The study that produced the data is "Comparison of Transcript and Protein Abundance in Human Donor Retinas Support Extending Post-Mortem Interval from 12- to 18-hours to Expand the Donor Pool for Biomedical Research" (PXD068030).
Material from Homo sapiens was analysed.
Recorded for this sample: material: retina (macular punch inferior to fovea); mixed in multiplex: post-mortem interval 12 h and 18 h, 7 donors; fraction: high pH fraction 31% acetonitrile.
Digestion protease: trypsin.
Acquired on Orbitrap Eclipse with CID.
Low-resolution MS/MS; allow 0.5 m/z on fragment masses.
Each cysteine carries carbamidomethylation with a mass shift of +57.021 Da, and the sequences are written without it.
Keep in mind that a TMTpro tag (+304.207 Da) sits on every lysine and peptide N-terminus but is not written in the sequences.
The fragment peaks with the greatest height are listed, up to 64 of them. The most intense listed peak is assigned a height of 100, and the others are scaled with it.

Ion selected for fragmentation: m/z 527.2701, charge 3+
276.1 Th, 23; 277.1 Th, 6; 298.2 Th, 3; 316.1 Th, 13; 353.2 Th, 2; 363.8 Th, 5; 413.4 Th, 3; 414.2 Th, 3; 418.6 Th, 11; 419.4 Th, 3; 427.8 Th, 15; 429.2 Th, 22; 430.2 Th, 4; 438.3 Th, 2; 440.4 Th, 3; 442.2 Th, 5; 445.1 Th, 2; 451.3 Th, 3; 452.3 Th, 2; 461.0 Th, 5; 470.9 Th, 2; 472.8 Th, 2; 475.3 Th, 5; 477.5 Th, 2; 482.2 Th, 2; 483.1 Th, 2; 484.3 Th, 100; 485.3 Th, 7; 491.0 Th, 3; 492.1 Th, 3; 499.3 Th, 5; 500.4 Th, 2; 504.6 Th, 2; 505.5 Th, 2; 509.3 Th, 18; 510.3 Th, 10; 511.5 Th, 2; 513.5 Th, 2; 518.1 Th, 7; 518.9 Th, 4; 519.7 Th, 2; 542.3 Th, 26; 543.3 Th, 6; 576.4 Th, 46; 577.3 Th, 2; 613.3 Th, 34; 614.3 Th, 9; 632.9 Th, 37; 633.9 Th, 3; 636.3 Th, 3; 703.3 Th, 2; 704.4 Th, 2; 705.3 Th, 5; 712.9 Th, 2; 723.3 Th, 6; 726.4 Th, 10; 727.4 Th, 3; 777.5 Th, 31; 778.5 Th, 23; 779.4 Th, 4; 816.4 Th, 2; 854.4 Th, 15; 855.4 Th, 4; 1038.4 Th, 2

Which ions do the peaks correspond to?
ion	m/z
y2	316.1
y6 2+	363.8
b5-H2O 2+	418.6
b5 2+	427.8
y3	429.2
y3 isotope	430.2
b6 2+	484.3
y4	542.3
y4 isotope	543.3
b8 2+	576.4
y5	613.3
y5 isotope	614.3
b9 2+	632.9
b3	636.3
b4-H2O	705.3
b10 2+	712.9
b4	723.3
y6	726.4
y6 isotope	727.4
b5	854.4
b5 isotope	855.4
b7	1038.4

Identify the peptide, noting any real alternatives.
MAESMLAILCH (confidence 0.99)

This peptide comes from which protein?
E3 ubiquitin-protein ligase HUWE1 (HUWE1, Q7Z6Z7), residues 1269 to 1279.

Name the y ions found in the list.
y2, y3, y4, y5 and y6.

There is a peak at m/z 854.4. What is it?
At m/z 854.4 the ion is b5, which denotes the first 5 residues (MAESM), charge 1+.